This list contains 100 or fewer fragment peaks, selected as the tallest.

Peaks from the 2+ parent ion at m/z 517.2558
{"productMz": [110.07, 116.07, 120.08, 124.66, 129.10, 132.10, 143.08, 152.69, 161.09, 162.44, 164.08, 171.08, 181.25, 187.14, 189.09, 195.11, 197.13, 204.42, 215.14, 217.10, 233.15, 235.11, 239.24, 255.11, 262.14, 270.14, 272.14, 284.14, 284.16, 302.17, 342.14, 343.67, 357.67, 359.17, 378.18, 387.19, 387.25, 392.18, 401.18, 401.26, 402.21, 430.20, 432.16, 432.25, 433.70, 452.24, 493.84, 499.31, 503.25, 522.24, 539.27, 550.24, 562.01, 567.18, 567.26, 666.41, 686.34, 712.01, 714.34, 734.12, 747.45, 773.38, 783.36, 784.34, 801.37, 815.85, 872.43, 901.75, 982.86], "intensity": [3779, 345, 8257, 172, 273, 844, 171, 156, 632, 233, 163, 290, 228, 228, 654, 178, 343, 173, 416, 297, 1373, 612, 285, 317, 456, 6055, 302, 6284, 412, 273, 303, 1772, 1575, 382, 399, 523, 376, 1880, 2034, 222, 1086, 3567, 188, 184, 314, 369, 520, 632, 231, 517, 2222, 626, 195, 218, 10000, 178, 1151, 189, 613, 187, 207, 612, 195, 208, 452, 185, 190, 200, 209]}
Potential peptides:
1) DRSAHFSTL (prob. 0.99)
Matched intensity: 73% | Cleavages seen: 7 of 8 | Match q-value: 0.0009 | Taxon: Homo sapiens | Residues the ladder does not order: D1-R2
Labelled peaks: immonium H = 110.07, immonium F = 120.08, y(1) = 132.10, internal ST-CO = 161.09, internal ST-H2O = 171.08, internal ST = 189.09, y(2)-H2O = 215.14, internal FS-H2O = 217.10, y(2) = 233.15, internal FS = 235.11, b(2)-NH3 = 255.11, b(2) = 272.14, b(5)++ = 284.14, y(3)-H2O = 302.17, b(3)-NH3 = 342.14, b(6)++ = 357.67, b(3) = 359.17, b(7)-H2O++ = 392.18, b(7)++ = 401.18, a(4) = 402.21, b(4) = 430.20, a(5) = 539.27, b(5)-NH3 = 550.24, b(5) = 567.26, a(6) = 686.34, b(6) = 714.34, b(7)-H2O = 783.36, b(7)-NH3 = 784.34, b(7) = 801.37

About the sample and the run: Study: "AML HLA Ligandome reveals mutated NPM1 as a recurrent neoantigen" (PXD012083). Organism of origin: Homo sapiens. The sample: material: peripheral blood mononuclear cells; clinical group: acute myeloid leukemia; extract: HLA-bound peptides (immunoprecipitation). No protease digestion was performed before the peptides were measured. Fragmentation was carried out by HCD.